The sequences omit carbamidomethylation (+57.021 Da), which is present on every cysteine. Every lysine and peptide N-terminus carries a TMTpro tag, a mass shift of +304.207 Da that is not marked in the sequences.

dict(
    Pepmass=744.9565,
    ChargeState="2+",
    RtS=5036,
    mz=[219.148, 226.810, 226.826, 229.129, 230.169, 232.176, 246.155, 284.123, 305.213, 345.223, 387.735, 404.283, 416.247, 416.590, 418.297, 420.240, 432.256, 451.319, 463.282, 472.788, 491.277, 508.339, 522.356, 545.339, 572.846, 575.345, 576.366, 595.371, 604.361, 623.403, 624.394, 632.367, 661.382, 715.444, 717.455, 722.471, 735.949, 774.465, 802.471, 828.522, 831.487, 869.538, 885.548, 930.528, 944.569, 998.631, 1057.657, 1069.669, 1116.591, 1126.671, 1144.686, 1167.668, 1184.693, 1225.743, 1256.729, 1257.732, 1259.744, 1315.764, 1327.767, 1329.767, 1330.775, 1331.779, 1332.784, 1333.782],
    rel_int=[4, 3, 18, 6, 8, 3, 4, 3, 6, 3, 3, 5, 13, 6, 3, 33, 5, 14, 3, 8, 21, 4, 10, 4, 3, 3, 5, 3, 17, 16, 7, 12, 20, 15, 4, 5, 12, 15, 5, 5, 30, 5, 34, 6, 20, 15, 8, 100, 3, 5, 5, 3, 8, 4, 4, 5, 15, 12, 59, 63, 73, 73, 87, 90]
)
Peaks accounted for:
ion	m/z
y2 +AR	246.155
y3 +V	345.223
y4 +S	432.256
y5 +L	545.339
y7 +GL	715.444
y8 +I	828.522
y9 +G	885.548
y10 +I	998.631
y11 +A	1069.669
b1 +D	420.240
b2 +A	491.277
b3 +I	604.361
b4 +G	661.382
b5 +I	774.465
b6 +G	831.487
b7 +L	944.569
b8 +L	1057.657
b9 +S	1144.686
y2-NH3	229.129
b9-H2O	1126.671
b10-H2O	1225.743
a2	463.282
a3	576.366
precursor-H2O++	735.949
intact tag	305.213
Candidate: DAIGIGLLSVAR (secure, 99%)
Chemical formula: C60[13C]7H118N16[15N]2O19
Theoretical neutral mass: 1487.8996 Da
Precursor error: -0.8 ppm
Bond coverage: 10 of 11
Taxon: Bdellovibrio bacteriovorus

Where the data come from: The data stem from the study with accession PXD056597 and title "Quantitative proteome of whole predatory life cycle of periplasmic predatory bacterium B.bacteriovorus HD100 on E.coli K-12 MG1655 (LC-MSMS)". Sample source (organism): Bdellovibrio bacteriovorus HD100. Sample details: strain: HD100 and K-12 MG1655; material: cell pellet; genotype: wild type; medium: Ca/HEPES buffer. Proteolytic enzyme: trypsin. The instrument in this experiment was Orbitrap Fusion Lumos.